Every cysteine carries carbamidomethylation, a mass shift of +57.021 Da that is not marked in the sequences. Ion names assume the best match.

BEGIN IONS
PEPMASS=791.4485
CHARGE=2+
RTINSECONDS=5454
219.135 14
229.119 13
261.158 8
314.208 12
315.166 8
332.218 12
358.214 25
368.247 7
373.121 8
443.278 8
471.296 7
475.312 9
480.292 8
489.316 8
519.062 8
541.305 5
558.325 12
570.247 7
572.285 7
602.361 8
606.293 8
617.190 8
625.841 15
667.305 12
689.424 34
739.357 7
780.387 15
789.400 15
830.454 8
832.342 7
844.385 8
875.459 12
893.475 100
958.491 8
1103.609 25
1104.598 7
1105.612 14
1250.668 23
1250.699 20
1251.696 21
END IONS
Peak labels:
219.135	y2
261.158	internal IF
314.208	y3-18
332.218	y3
358.214	internal PIF
471.296	internal LPIF
558.325	internal PIFLS
625.841	b11^2
667.305	b6
689.424	y6
780.387	b7
875.459	b8-18
893.475	b8
1103.609	b10
1250.668	b11
Possible peptides:
* DATIEHLLPIFLSL (prob. 0.90)
Modifications: none
Molecular formula: C75H120N16O21
Calculated monoisotopic mass: 1580.8814 Da
Intensity explained: 58%
Bond coverage: 6 of 13
Measured neutral mass: 1580.882 Da
Peptide ends: one end was not made by the enzyme
Stretches of unproven order: D1-H6, P9-I10, S13-L14

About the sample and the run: The sample was obtained from Arabidopsis thaliana. Sample details: extract: IgG bead affinity purification, in-gel tryptic digest. The peptides come from proteins digested with trypsin. Acquisition instrument: maXis.